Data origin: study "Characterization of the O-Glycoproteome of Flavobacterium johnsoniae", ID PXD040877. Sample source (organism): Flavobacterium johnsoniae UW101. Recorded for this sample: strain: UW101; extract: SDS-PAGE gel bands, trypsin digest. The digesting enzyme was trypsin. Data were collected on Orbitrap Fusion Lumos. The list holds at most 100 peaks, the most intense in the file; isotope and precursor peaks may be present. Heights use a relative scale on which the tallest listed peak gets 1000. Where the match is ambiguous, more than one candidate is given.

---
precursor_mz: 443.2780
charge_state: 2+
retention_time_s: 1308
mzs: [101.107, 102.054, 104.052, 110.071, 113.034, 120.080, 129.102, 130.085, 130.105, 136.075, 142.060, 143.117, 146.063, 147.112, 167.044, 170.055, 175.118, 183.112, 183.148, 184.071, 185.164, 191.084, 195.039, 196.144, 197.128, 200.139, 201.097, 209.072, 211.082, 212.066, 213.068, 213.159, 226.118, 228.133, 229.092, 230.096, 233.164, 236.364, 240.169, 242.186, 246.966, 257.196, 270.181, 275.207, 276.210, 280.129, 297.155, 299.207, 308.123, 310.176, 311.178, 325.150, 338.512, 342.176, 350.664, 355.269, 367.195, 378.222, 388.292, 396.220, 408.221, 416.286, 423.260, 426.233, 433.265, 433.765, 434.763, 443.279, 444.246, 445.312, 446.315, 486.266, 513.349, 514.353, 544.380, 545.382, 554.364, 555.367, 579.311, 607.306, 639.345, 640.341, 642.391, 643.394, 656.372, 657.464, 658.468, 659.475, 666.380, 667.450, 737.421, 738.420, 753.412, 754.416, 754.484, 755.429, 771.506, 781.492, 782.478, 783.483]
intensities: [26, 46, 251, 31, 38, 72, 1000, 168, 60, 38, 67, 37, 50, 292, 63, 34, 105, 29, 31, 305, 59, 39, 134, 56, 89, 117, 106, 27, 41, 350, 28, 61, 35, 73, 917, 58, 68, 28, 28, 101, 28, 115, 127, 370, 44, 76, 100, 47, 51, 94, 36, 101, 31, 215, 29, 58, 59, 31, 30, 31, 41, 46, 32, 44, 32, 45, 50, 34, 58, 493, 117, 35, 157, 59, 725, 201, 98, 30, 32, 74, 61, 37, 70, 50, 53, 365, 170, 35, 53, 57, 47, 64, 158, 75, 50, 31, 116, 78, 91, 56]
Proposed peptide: NNIVGIKK
ID confidence: 99%
Modifications: none | Chemical formula: C39H72N12O11 | Calculated mass: 884.5444 Da | Explained intensity: 63% | Organism: Flavobacterium johnsoniae
Identified fragments:
147.112 → y1
275.207 → y2
388.292 → y3
445.312 → y4
544.380 → y5
657.464 → y6
771.506 → y7
229.092 → b2
342.176 → b3
129.102 → y1-H2O
130.085 → y1-NH3
257.196 → y2-H2O
754.484 → y7-NH3
211.082 → b2-H2O
212.066 → b2-NH3
325.150 → b3-NH3
201.097 → a2
434.763 → parent-NH3²⁺
443.279 → parent²⁺
185.164 → internal IV-CO
200.139 → internal NI-CO
213.159 → internal IV
228.133 → internal NI
242.186 → internal IK
270.181 → internal IVG
299.207 → internal GIK
101.107 → immonium K
130.105 → y1-H2O isotope
213.068 → b2-NH3 isotope
230.096 → b2 isotope
276.210 → y2 isotope
446.315 → y4 isotope
545.382 → y5 isotope
658.468 → y6 isotope
659.475 → y6 2nd isotope